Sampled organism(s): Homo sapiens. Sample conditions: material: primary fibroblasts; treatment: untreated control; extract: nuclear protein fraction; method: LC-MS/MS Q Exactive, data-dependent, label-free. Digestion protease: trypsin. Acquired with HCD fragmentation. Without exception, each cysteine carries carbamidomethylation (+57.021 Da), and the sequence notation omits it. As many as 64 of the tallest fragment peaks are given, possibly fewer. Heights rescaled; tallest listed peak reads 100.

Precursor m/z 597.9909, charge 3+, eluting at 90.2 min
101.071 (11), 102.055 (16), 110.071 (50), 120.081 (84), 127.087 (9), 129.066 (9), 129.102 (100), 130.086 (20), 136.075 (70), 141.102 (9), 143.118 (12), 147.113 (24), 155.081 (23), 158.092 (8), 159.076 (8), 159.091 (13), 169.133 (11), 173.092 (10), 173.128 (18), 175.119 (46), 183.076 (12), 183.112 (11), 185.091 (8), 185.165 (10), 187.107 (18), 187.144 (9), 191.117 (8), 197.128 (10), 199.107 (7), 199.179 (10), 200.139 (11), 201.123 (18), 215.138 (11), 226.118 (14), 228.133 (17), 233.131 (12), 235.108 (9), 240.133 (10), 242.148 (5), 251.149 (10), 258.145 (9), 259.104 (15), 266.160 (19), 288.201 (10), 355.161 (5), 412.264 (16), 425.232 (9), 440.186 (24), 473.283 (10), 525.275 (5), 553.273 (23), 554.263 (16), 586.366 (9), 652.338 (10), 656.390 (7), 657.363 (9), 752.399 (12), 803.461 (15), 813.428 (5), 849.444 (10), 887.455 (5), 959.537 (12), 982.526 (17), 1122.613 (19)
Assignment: QASGNIVYGVFMLHKK (confidence 0.90)
PTMs: none
Formula: C82H130N22O21S
Precursor mass error: +0.4 ppm
Intensity explained: 50%
Observed mass: 1790.951 Da
Fragment assignments: 147.11 y1 | 412.26 y3 | 656.39 y5 | 803.46 y6 | 959.54 y8 | 1122.61 y9 | 129.10 y1-H2O | 130.09 y1-NH3 | 183.08 b2-NH3 | 440.19 b5-H2O | 553.27 b6-H2O | 554.26 b6-NH3 | 652.34 b7-H2O | 101.07 a1 | 259.10 int. SGN | 110.07 immonium H | 120.08 immonium F | 136.08 immonium Y